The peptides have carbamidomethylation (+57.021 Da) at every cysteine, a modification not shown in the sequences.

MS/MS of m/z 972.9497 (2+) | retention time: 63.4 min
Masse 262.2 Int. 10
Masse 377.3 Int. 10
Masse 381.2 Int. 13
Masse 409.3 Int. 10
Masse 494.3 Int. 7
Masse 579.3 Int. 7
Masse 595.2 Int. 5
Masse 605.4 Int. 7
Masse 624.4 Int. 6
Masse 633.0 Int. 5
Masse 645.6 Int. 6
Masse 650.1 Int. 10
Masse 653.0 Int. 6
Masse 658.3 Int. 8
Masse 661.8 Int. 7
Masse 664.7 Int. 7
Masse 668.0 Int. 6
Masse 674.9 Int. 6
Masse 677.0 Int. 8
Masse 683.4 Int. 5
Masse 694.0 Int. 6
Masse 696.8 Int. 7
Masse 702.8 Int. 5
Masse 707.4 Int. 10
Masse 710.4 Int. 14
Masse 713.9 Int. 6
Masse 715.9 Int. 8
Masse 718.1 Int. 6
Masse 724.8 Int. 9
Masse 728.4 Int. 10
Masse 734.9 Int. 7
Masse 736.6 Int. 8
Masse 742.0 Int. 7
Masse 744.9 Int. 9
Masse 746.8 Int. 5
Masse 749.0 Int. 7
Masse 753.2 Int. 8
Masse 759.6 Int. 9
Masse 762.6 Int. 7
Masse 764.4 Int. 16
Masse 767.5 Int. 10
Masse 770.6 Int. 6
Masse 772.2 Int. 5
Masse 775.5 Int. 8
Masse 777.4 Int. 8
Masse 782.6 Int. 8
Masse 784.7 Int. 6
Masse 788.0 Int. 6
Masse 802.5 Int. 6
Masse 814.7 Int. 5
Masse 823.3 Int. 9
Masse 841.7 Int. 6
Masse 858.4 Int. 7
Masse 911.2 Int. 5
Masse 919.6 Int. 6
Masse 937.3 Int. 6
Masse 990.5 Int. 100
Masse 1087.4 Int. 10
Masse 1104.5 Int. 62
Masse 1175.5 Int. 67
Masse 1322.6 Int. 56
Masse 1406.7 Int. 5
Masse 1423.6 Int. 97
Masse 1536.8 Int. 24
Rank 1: GFGFITFANPENASDAMR (99%)
PTMs: none | Formula: C86H125N23O27S | Monoisotopic mass: 1943.8836 Da | Source protein: RNA-binding protein 3 (LOC110081131, A0A6J0TXJ0) | Taxon: Pogona vitticeps | Neutral mass: 1943.885 Da
Ion assignments: 990.5: y9+, 1423.6: y13+, 1175.5: y11+, 1104.5: y10+, 1322.6: y12+, 1536.8: y14+, 764.4: y7+, 381.2: a4+, 1087.4: y10-NH3+, 262.2: b3+, 409.3: b4+, 377.3: y3+, 823.3: b8-H2O+, 579.3: y5+, 494.3: a5+, 661.8: y12++, 605.4: b6-H2O+, 1406.7: y13-NH3+

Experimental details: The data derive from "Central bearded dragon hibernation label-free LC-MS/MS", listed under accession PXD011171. The material is from Pogona vitticeps. Peptides were produced with trypsin as the protease. The mass spectrometer used for acquisition was Orbitrap Fusion Lumos. Low-resolution MS/MS; allow 0.5 m/z on fragment masses.